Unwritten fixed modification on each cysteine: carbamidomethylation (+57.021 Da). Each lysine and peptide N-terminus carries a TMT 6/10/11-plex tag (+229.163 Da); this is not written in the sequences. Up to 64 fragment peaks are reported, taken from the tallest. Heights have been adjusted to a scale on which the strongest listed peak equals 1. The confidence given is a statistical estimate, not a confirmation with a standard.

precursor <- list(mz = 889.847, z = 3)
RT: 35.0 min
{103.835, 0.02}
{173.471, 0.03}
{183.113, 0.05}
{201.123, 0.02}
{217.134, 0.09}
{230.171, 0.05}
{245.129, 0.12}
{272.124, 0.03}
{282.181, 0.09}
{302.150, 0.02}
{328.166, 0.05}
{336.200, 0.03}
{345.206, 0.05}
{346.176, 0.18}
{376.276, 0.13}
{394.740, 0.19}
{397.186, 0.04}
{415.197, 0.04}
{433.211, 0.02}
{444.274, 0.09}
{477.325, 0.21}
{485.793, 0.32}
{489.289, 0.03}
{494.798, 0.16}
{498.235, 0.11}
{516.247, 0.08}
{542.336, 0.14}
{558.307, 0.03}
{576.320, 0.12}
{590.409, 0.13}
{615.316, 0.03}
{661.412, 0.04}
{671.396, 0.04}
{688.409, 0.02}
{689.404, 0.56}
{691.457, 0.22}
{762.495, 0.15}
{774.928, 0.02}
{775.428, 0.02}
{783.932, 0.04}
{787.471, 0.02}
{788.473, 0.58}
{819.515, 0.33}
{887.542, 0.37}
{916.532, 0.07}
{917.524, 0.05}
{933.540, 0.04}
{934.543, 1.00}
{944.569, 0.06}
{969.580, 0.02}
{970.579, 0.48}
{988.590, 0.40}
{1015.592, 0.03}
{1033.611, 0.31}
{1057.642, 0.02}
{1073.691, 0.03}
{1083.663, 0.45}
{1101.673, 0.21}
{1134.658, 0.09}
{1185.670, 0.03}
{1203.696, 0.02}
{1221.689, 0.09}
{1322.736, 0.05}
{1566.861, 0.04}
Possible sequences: {"SATSIVVTLPFTSTVN(+0.98)GATLTK": "very strong, 99%"}
Modified residues: deamidation on N16; Backbone bonds with an ion: 18 of 21; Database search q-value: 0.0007; Residues whose order the peaks leave open: S1-T3, P10-F11
Ions assigned: 183.113 (internal SI-H2O), 201.123 (internal SI), 217.134 (internal PF-CO), 230.171 (cleaved tag), 245.129 (internal PF), 272.124 (internal VN(+0.98)G), 328.166 (internal PFT-H2O), 346.176 (internal PFT), 376.276 (y1), 433.211 (internal PFTS), 477.325 (y2), 489.289 (b3), 558.307 (b4-H2O), 576.320 (b4), 590.409 (y3), 661.412 (a5), 671.396 (b5-H2O), 689.404 (b5), 691.457 (y4), 762.495 (y5), 774.928 (y13-H2O(2+)), 775.428 (y13-NH3(2+)), 783.932 (y13(2+)), 788.473 (b6), 819.515 (y6), 887.542 (b7), 916.532 (y7-H2O), 917.524 (y7-NH3), 934.543 (y7), 970.579 (b8-H2O), 988.590 (b8), 1015.592 (y8-H2O), 1033.611 (y8), 1083.663 (b9-H2O), 1101.673 (b9), 1134.658 (y9), 1221.689 (y10), 1322.736 (y11), 1566.861 (y13)

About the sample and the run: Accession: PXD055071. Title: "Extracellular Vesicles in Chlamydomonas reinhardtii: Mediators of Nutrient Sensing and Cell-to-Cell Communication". The sample is from Chlamydomonas reinhardtii. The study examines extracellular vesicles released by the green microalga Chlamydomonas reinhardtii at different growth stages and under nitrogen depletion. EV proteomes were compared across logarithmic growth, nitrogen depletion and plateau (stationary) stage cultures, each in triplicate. Proteins were digested with trypsin. Note that the data were acquired on Orbitrap Fusion with HCD fragmentation.